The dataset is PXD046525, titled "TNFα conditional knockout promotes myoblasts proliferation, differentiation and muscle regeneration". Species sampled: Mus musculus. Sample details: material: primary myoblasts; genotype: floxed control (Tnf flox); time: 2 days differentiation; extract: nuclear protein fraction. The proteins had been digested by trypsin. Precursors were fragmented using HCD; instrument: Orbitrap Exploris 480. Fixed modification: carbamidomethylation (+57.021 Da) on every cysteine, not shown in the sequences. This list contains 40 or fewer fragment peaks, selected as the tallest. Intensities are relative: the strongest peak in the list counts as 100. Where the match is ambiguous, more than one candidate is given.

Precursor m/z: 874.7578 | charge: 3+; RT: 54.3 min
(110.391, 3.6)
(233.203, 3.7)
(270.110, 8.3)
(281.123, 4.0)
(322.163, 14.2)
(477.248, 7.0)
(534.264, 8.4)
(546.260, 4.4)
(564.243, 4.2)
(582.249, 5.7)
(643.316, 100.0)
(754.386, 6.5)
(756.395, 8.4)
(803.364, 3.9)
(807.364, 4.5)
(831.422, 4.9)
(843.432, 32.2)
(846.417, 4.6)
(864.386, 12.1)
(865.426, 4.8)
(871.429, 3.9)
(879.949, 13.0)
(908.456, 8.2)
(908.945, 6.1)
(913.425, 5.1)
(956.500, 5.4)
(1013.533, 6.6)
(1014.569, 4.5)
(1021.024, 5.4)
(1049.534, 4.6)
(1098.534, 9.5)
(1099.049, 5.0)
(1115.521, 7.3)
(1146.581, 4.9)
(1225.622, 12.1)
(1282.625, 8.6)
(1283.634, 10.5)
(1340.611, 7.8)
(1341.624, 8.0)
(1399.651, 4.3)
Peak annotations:
y5 546.26
y6 643.32
y6^2 322.16
y7 756.40
y8 843.43
y9 956.50
y10 1013.53
y12 1225.62
y13 1282.63
y15^2 754.39
y17^2 831.42
y18^2 879.95
y19^2 908.46
y21^2 1021.02
y22^2 1049.53
y24^2 1146.58
b7 582.25
b9 807.36
b10 864.39
b13 1115.52
b15 1340.61
y18-17^2 871.43
b7-18 564.24
GPN[+0.9840] internal 270.11
PPGPQ internal 477.25
PPGPQG internal 534.26
y13 iso1 1283.63
b15 iso1 1341.62
Plausible peptides:
#1 GDTGPPGPQGPPGPQGPN[+0.9840]GLSIPGEQGR: 0.95
Modifications: deamidation on N18 | Formula: C111H172N34O40 | Monoisotopic mass: 2621.2470 Da | Explained intensity: 85% | Backbone bonds with an ion: 15 of 27 | From protein: Collagen alpha-1(XII) chain (Col12a1, Q60847) | Residues: 2782-2809 | Taxon: Mus musculus | Stretches of unproven order: G1-G4, P8-Q9, P12-G13, P14-Q15, P17-N18, G24-R28